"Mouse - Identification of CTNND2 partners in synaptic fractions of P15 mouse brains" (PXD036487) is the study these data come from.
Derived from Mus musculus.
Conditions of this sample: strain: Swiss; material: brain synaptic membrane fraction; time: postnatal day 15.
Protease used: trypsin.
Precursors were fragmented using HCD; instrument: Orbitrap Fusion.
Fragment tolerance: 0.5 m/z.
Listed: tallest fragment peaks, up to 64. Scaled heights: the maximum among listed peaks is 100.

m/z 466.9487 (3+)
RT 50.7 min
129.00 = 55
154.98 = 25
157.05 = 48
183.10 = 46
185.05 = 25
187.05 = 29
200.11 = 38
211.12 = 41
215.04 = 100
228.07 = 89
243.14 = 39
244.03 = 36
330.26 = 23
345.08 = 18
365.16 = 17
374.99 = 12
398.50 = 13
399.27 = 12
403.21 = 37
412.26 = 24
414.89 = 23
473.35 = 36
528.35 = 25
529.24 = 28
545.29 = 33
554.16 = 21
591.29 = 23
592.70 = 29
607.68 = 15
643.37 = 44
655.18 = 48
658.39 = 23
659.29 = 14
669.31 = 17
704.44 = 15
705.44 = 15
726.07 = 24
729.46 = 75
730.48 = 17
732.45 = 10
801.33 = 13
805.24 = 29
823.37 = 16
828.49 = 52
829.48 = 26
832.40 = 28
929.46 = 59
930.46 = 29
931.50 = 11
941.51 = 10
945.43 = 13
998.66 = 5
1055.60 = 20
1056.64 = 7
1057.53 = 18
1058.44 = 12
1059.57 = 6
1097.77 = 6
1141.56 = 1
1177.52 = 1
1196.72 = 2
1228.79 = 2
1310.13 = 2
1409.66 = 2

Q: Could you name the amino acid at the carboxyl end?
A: Arginine, R.

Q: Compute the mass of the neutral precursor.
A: 1397.824 Da, calculated as (m/z − 1.00728) × 3.

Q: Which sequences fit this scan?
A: LTENLVALKEIR
Conf.: high, 99%

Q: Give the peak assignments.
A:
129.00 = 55 none
154.98 = 25 none
157.05 = 48 y1-18
183.10 = 46 none
185.05 = 25 none
187.05 = 29 a2
200.11 = 38 none
211.12 = 41 none
215.04 = 100 b2
228.07 = 89 none
243.14 = 39 none
244.03 = 36 none
330.26 = 23 none
345.08 = 18 none
365.16 = 17 y6^2+
374.99 = 12 none
398.50 = 13 none
399.27 = 12 none
403.21 = 37 none
412.26 = 24 none
414.89 = 23 y7^2+
473.35 = 36 none
528.35 = 25 y9^2+ or y4-17
529.24 = 28 none
545.29 = 33 y4
554.16 = 21 b5-17
591.29 = 23 none
592.70 = 29 y10^2+
607.68 = 15 none
643.37 = 44 y11^2+
655.18 = 48 none
658.39 = 23 y5
659.29 = 14 none
669.31 = 17 none
704.44 = 15 none
705.44 = 15 none
726.07 = 24 none
729.46 = 75 y6
730.48 = 17 y6 13C
732.45 = 10 none
801.33 = 13 none
805.24 = 29 none
823.37 = 16 none
828.49 = 52 y7
829.48 = 26 y7 13C
832.40 = 28 none
929.46 = 59 none
930.46 = 29 none
931.50 = 11 none
941.51 = 10 y8
945.43 = 13 none
998.66 = 5 none
1055.60 = 20 y9
1056.64 = 7 y9 13C
1057.53 = 18 none
1058.44 = 12 none
1059.57 = 6 none
1097.77 = 6 none
1141.56 = 1 none
1177.52 = 1 none
1196.72 = 2 a11
1228.79 = 2 none
1310.13 = 2 none
1409.66 = 2 none

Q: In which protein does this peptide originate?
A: Cyclin-dependent kinase 18 (Cdk18, Q04899), residues 142 to 153 (shared; other genes: 1).